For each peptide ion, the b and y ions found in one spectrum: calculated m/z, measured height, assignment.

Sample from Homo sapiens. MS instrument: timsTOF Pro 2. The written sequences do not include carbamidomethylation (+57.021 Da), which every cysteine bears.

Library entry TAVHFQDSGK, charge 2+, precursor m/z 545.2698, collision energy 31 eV
409.219 ... 255 b4+
534.252 ... 825 y5+
556.288 ... 288 b5+
681.320 ... 603 y6+
684.346 ... 724 b6+
799.373 ... 999 b7+
818.379 ... 637 y7+
917.448 ... 697 y8+
943.427 ... 537 b9+

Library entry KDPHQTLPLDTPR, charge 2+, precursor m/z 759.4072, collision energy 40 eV
373.219 ... 350 y3+
606.299 ... 547 b5+
698.383 ... 516 y6+
811.467 ... 999 y7+
820.431 ... 426 b7+
912.515 ... 522 y8+
1040.573 ... 363 y9+
1145.595 ... 305 b10+

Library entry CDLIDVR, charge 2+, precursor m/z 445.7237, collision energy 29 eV
274.187 ... 999 y2+
276.065 ... 551 b2+
389.214 ... 533 y3+
502.298 ... 460 y4+
730.409 ... 726 y6+

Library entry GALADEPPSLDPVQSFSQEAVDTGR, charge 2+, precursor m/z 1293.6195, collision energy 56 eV
333.188 ... 404 y3+
428.214 ... 719 b5+
448.215 ... 657 y4+
547.283 ... 337 y5+
557.257 ... 999 b6+
618.321 ... 629 y6+
654.309 ... 168 b7+
747.363 ... 275 y7+
875.422 ... 354 y8+
951.478 ... 180 b10+
962.454 ... 286 y9+
1109.522 ... 292 y10+
1196.554 ... 253 y11+
1324.613 ... 303 y12+

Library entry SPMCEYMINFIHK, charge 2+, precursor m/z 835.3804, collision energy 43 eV
284.172 ... 999 y2+
397.256 ... 302 y3+
476.163 ... 503 b4+
544.324 ... 481 y4+
605.206 ... 320 b5+
658.367 ... 690 y5+
768.269 ... 298 b6+
771.451 ... 585 y6+
902.492 ... 294 y7+
1012.394 ... 257 b8+
1065.555 ... 320 y8+
1126.437 ... 291 b9+
1194.598 ... 581 y9+
1273.505 ... 201 b10+
1354.628 ... 198 y10+
1485.669 ... 171 y11+

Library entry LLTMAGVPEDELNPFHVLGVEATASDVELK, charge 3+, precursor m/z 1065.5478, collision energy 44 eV
530.301 ... 999 b5+
587.322 ... 471 b6+
603.335 ... 154 y5+
686.391 ... 251 b7+
963.502 ... 774 y18++
1027.513 ... 804 b10+
1218.621 ... 195 y12+
1255.126 ... 282 y23++
1430.774 ... 164 y14+

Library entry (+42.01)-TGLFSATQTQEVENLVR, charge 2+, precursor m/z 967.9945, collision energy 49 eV
274.187 ... 488 y2+
387.271 ... 534 y3+
501.314 ... 483 y4+
619.309 ... 279 b6+
630.357 ... 627 y5+
729.425 ... 423 y6+
858.468 ... 349 y7+
986.527 ... 330 y8+
1087.574 ... 999 y9+
1215.633 ... 237 y10+
1316.680 ... 181 y11+
1474.750 ... 311 y13+
1621.818 ... 311 y14+

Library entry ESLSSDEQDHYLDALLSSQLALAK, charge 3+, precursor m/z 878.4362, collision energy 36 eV
402.271 ... 311 y4+
465.785 ... 774 y9++
504.230 ... 787 b5+
522.327 ... 959 y10++
557.845 ... 999 y11++
619.257 ... 741 b6+
643.414 ... 377 y6+
702.799 ... 979 b12++
730.446 ... 522 y7+
760.313 ... 397 b13++
795.831 ... 668 b14++
817.478 ... 780 y8+
852.373 ... 741 b15++
876.358 ... 86 b8+
879.475 ... 622 y16++
908.915 ... 794 b16++
930.562 ... 814 y9+
943.505 ... 324 y17++
1043.646 ... 450 y10+
1065.539 ... 582 y19++
1109.055 ... 596 y20++
1114.683 ... 417 y11+
1152.571 ... 893 y21++
1208.579 ... 509 b22++
1209.113 ... 648 y22++
1229.710 ... 430 y12+
1342.794 ... 450 y13+

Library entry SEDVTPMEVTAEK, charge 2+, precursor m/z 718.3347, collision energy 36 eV
332.109 ... 999 b3+
431.177 ... 785 b4+
448.240 ... 550 y4+
532.225 ... 637 b5+
547.309 ... 419 y5+
676.351 ... 310 y6+
889.361 ... 253 b8+
904.444 ... 467 y8+
1005.492 ... 266 y9+
1104.561 ... 401 y10+
1219.588 ... 144 y11+

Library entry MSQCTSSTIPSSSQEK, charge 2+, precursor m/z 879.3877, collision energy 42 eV
507.169 ... 513 b4+
665.310 ... 410 y6+
695.249 ... 530 b6+
762.363 ... 999 y7+
976.495 ... 273 y9+
1063.527 ... 382 y10+

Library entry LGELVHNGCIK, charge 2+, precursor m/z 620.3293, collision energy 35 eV
300.155 ... 999 b3+
413.239 ... 615 b4+
591.292 ... 44 y5+
728.351 ... 526 y6+
827.419 ... 469 y7+
940.503 ... 354 y8+
1069.546 ... 119 y9+

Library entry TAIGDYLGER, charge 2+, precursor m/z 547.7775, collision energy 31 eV
474.267 ... 483 y4+
637.330 ... 334 y5+
752.357 ... 278 y6+
809.379 ... 999 y7+
922.463 ... 350 y8+
993.500 ... 266 y9+

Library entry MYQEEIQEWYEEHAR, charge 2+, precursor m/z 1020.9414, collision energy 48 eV
383.215 ... 723 y3+
423.170 ... 887 b3+
512.258 ... 574 y4+
552.212 ... 820 b4+
641.300 ... 760 y5+
681.255 ... 879 b5+
794.339 ... 999 b6+
804.363 ... 283 y6+
922.398 ... 507 b7+
990.443 ... 395 y7+
1051.440 ... 261 b8+
1119.485 ... 649 y8+
1247.544 ... 671 y9+
1360.628 ... 455 y10+
1489.671 ... 75 y11+
1618.713 ... 567 y12+